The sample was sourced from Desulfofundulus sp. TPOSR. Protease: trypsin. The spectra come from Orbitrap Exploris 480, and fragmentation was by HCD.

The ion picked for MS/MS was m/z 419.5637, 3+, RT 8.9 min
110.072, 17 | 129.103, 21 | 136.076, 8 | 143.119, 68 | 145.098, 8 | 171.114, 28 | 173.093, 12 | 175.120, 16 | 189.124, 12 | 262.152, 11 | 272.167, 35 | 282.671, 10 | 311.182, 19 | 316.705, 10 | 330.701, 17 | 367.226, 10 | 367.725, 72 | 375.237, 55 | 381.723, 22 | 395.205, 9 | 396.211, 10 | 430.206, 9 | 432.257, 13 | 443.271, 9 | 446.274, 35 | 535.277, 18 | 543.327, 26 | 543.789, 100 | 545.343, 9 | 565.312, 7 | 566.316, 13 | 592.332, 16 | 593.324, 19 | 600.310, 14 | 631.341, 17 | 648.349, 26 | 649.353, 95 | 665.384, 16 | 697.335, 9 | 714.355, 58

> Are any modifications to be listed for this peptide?
No, there is none to report.

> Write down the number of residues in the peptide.
12 amino acid residues.

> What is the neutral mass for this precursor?
By the relation M = (m/z − 1.00728) × 3, M is 1255.669 Da.

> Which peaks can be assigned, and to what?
{"y1 +R": 175.120, "y2 +S": 262.152, "y3 +I": 375.237, "y4 +A": 446.274, "y5 +P": 543.327, "y5 2+": 272.167, "y10 2+": 543.789, "y11 2+ +V": 593.324, "b2 +AV": 171.114, "b6": 600.310, "b7 +N": 714.355, "y10-NH3 2+": 535.277, "b7-NH3": 697.335, "a2": 143.119, "int(GRTD)": 430.206}

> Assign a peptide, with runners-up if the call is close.
1) AVGRTDNPAISR (secure, 99%)

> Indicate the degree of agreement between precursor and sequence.
The calculated m/z is 419.5617, so the error is +4.7 ppm.